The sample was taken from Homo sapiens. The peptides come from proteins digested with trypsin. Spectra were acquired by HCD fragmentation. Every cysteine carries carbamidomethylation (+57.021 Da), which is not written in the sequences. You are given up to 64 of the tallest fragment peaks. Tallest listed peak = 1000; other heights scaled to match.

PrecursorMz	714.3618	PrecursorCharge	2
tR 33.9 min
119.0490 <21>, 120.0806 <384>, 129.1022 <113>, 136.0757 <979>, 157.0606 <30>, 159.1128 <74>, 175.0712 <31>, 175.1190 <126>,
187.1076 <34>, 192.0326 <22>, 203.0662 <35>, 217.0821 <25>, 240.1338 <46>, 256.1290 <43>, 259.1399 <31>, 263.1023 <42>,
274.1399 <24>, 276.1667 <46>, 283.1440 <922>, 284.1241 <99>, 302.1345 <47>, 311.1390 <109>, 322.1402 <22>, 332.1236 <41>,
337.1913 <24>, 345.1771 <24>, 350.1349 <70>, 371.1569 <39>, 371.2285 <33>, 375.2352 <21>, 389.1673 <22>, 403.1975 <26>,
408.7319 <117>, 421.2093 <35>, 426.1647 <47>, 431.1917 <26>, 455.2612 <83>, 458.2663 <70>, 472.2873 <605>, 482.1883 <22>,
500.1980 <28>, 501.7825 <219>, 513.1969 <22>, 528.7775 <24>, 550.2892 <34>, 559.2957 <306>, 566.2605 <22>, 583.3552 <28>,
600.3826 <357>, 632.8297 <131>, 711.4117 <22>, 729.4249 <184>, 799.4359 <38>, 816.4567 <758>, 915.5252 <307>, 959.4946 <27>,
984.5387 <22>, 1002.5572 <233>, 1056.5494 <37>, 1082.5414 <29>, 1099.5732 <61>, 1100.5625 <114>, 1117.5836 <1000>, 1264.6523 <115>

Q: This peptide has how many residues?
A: Residues: 12.

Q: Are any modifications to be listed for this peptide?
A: Yes, modified as follows: deamidation on N3.

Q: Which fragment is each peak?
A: 120.0806 (F immonium), 136.0757 (Y immonium), 159.1128 (int(SV-CO)), 175.0712 (int(N(+0.98)S-CO)), 175.1190 (y1), 187.1076 (int(SV)), 203.0662 (int(N(+0.98)S)), 217.0821 (int(SE)), 256.1290 (int(SVS-H2O)), 259.1399 (y2-NH3), 263.1023 (int(FN(+0.98))), 274.1399 (int(SVS)), 276.1667 (y2), 283.1440 (a2), 284.1241 (int(N(+0.98)SV-H2O)), 302.1345 (int(N(+0.98)SV)), 311.1390 (b2), 332.1236 (int(FN(+0.98)S-H2O)), 345.1771 (int(SEK)), 350.1349 (int(FN(+0.98)S)), 375.2352 (y3), 389.1673 (int(N(+0.98)SVS)), 408.7319 (y7²⁺), 426.1647 (b3), 455.2612 (y4-NH3), 458.2663 (y8²⁺), 472.2873 (y4), 501.7825 (y9²⁺), 513.1969 (b4), 550.2892 (y10-H2O²⁺), 559.2957 (y10²⁺), 583.3552 (y5-NH3), 600.3826 (y5), 632.8297 (y11²⁺), 711.4117 (y6-H2O), 729.4249 (y6), 799.4359 (y7-NH3), 816.4567 (y7), 915.5252 (y8), 984.5387 (y9-H2O), 1002.5572 (y9), 1099.5732 (y10-H2O), 1100.5625 (y10-NH3), 1117.5836 (y10), 1264.6523 (y11)

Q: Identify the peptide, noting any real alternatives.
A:
1. YFN(+0.98)SVSEKPVTR, probability 0.99